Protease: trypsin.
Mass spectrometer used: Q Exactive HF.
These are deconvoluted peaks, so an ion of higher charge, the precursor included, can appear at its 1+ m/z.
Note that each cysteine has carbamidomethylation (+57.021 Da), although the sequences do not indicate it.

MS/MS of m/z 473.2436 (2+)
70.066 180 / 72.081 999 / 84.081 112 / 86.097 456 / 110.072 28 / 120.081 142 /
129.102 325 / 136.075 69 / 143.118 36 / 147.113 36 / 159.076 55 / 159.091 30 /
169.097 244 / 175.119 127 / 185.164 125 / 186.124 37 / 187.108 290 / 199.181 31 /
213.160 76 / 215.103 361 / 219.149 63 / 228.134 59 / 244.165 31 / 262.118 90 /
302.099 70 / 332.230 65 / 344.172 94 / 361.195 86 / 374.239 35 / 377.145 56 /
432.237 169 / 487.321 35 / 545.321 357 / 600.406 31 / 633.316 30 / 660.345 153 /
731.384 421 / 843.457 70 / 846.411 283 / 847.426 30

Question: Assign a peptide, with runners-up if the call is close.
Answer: {"VDADLAWR": "99%"}

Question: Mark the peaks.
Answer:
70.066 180 none / 72.081 999 immonium V / 84.081 112 none / 86.097 456 immonium L/I / 110.072 28 none / 120.081 142 none /
129.102 325 none / 136.075 69 none / 143.118 36 none / 147.113 36 none / 159.076 55 none / 159.091 30 immonium W /
169.097 244 none / 175.119 127 y1 / 185.164 125 none / 186.124 37 none / 187.108 290 a2 / 199.181 31 none /
213.160 76 none / 215.103 361 b2 / 219.149 63 none / 228.134 59 none / 244.165 31 none / 262.118 90 none /
302.099 70 internal DAD / 332.230 65 none / 344.172 94 y2-NH3 / 361.195 86 y2 / 374.239 35 none / 377.145 56 none /
432.237 169 y3 / 487.321 35 none / 545.321 357 y4 / 600.406 31 none / 633.316 30 none / 660.345 153 y5 /
731.384 421 y6 / 843.457 70 none / 846.411 283 y7 / 847.426 30 none

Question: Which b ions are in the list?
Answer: b2.

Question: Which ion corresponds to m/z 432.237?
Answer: The m/z 432.237 peak is y3, meaning the last 3 residues (AWR), charge 1+.